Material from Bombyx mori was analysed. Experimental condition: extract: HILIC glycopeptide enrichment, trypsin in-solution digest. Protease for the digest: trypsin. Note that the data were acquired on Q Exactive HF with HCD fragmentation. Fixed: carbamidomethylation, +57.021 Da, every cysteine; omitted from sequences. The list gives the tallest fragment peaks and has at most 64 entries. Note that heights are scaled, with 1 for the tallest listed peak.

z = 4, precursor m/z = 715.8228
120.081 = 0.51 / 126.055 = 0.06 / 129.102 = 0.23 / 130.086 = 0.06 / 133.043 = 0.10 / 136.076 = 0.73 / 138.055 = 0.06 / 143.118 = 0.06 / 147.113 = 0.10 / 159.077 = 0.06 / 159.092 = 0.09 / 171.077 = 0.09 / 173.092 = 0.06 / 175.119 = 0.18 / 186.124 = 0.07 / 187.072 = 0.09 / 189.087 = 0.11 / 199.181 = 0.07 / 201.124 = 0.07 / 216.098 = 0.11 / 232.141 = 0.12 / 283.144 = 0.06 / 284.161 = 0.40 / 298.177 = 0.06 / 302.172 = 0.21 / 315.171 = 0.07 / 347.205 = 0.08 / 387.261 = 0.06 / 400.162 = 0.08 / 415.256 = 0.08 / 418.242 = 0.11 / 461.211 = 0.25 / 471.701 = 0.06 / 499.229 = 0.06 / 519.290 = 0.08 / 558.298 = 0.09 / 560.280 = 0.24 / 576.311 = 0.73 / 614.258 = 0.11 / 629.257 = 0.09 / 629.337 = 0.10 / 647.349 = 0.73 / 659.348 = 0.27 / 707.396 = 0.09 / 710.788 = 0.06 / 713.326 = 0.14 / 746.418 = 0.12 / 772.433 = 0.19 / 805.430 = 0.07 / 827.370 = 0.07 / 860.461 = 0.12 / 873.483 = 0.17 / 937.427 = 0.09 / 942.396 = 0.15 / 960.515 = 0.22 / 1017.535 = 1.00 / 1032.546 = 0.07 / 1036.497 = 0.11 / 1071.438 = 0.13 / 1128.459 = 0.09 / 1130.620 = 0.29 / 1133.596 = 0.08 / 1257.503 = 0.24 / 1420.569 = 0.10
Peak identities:
| m/z | ion |
|---|---|
| 175.119 | y1 +R |
| 347.205 | y3 +TA |
| 418.242 | y4 +A |
| 519.290 | y5 +T |
| 576.311 | y6 +G |
| 647.349 | y7 +A |
| 746.418 | y8 +V |
| 860.461 | y9 +N |
| 1032.546 | y11 +AT |
| 1133.596 | y12 +T |
| 400.162 | b3 +FDH |
| 499.229 | b4 +V |
| 614.258 | b5 +D |
| 713.326 | b6 +V |
| 827.370 | b7 +N |
| 942.396 | b8 +D |
| 471.701 | b8 2+ |
| 1071.438 | b9 +E |
| 1128.459 | b10 +G |
| 1257.503 | b11 +E |
| 629.257 | b11 2+ |
| 1420.569 | b12 +Y |
| 710.788 | b12 2+ |
| 558.298 | y6-H2O |
| 629.337 | y7-H2O |
| 315.171 | y7-H2O 2+ |
| 159.077 | int. GT |
| 173.092 | int. TA |
| 187.072 | int. EG |
| 216.098 | int. TN |
| 120.081 | imm F |
| 133.043 | imm C(cam) |
| 136.076 | imm Y |
What it could be:
  FDHVDVNDEGEYFCTATNVAGTATAR - 0.99
Modifications: only the fixed ones | Chemical formula: C121H178N34O45S | Precursor mass error: +7.5 ppm | Intensity explained: 53% | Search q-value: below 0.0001 | Measured neutral mass: 2859.262 Da